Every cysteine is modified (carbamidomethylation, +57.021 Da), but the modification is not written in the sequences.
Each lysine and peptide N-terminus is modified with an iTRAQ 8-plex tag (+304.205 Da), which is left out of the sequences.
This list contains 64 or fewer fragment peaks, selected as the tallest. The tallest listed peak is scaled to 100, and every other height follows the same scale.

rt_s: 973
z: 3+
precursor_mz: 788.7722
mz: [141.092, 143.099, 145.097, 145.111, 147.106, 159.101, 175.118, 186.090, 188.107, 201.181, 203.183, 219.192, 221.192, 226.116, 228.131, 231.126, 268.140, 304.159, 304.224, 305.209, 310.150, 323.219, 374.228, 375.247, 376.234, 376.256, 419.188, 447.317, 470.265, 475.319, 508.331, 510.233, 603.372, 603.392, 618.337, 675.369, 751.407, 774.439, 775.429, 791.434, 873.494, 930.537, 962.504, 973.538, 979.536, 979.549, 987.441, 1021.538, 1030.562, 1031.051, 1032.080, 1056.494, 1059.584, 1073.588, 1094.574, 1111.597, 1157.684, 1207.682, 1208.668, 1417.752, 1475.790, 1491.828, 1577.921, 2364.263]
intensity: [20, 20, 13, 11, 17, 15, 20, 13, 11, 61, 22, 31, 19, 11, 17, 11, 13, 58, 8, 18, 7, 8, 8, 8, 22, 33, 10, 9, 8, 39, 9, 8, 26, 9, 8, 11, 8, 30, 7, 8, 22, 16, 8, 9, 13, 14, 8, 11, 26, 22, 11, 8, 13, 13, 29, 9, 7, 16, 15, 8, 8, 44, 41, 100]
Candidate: AVQGNVGQVLDQKDER
Confidence: 99%
Other candidates: -
PTMs: only the fixed ones; Molecular formula: C86[13C]14H170N30[15N]2O33; Mass error: -3.0 ppm; Intensity explained: 33%; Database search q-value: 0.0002; Residues the ladder does not order: G4-N5, Q8-V9, Q12-K13
Assigned peaks: 175.118 (y1); 304.159 (y2); 419.188 (y3); 979.549 (y5); 1094.574 (y6); 1207.682 (y7); 1491.828 (y10); 376.256 (b1); 475.319 (b2); 603.372 (b3); 774.439 (b5); 873.494 (b6); 930.537 (b7); 962.504 (y5-NH3); 1417.752 (y9-NH3); 447.317 (a2)

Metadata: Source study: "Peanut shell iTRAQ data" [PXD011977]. Material from Arachis hypogaea was analysed. Sample conditions: run type: fraction series; material: shell; extract: high-pH reversed-phase peptide fraction; itraq channels: mixed treatment conditions. Protease for the digest: trypsin. Analysis was carried out on TripleTOF 5600.